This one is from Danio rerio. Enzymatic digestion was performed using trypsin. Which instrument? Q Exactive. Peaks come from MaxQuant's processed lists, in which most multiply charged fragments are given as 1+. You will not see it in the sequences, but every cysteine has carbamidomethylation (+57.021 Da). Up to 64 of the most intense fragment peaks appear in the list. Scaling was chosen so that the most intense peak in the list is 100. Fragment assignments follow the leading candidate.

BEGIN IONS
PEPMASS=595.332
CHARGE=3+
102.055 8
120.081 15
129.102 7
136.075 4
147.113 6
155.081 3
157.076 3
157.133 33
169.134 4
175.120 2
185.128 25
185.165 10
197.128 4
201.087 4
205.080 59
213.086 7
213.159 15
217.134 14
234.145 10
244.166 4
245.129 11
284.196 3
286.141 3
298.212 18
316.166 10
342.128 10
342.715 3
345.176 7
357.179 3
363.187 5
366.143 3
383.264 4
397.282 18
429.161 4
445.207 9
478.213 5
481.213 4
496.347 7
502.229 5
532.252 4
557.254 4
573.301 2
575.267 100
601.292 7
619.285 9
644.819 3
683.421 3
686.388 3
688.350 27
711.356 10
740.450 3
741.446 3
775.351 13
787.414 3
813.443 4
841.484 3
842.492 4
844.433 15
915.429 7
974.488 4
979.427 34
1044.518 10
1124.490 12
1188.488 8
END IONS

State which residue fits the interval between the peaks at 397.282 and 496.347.
Difference 99.065, in line with valine (V) (residue mass 99.068).

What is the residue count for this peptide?
It has 17 residues.

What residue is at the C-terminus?
Lysine [K].

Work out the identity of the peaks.
y5	575.267
a2	157.133
y6	688.350
b2	185.128
b3	298.212
b4	397.282
y8	844.433
int IV	213.159
F immonium	120.081
int PF-CO	217.134
int PF	245.129
y2	234.145
int PFA	316.166
int IV-CO	185.165
y10	1044.518
int PDE	342.128
int PFAE	445.207
E immonium	102.055
y3-H2O	345.176
int PD	213.086
y1-H2O	129.102
b5	496.347
y1	147.113
y4	478.213
y3	363.187
int PFAEG	502.229
int AE	201.087
int VP	197.128
y5-H2O	557.254
int VP-CO	169.134
int PDES	429.161
y7	787.414
int AEGV	357.179
y12++	644.819
int EGV	286.141

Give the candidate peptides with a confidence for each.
{"ALIVVPFAEGVIPDESK": "99%"}

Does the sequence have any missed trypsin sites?
Zero.

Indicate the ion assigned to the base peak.
The signal at m/z 575.267 corresponds to y5, namely the last 5 residues (PDESK), charge 1+.

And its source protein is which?
Serine/arginine-rich splicing factor 11 (srsf11, Q803U8), residues 78 to 94.